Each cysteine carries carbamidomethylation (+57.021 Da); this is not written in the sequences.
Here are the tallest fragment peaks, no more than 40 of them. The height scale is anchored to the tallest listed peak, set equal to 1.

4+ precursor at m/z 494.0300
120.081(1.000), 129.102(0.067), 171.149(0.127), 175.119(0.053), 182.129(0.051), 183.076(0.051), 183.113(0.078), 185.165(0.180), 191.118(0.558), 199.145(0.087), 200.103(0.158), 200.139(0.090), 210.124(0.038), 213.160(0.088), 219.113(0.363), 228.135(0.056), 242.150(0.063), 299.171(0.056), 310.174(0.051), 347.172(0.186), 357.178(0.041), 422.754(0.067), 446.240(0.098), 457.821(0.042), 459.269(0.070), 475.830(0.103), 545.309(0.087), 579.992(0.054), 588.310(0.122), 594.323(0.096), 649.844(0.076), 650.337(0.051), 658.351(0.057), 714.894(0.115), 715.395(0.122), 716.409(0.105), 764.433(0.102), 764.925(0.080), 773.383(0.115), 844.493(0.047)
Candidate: FAQVVLQDLDKKENGLR
ID confidence: 90%
Modified residues: none
Formula: C87H145N25O27
Calculated monoisotopic mass: 1972.0742 Da
Precursor mass error: +8.5 ppm
Bond coverage: 11 of 16
Protein match: Heat shock 70 kDa protein 14 (HSPA14, Q0VDF9)
Residues: 458-474
Organism: Homo sapiens
Precursor neutral mass: 1972.091 Da
Order not fixed by the main ion series: F1-A2, D8-D10, N14-L16
What each peak is: 120.081 F immonium; 171.149 internal-VV-CO; 175.119 y1; 185.165 internal-VL-CO; 191.118 a2; 199.145 internal-VV; 200.103 internal-AQ; 200.139 internal-QV-CO; 213.160 internal-VL; 219.113 b2; 228.135 internal-QV; 242.150 internal-LQ; 299.171 internal-AQV; 347.172 b3; 357.178 internal-LQD; 422.754 y7++; 446.240 b4; 459.269 y4; 545.309 b5; 588.310 y5; 594.323 y10++; 649.844 y11-NH3++; 658.351 y11++; 714.894 y12++; 715.395 y12++ M+1; 716.409 y6; 764.433 y13++; 844.493 y7

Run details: The sample comes from Homo sapiens. Digestion: trypsin. Fragment ions were generated by HCD.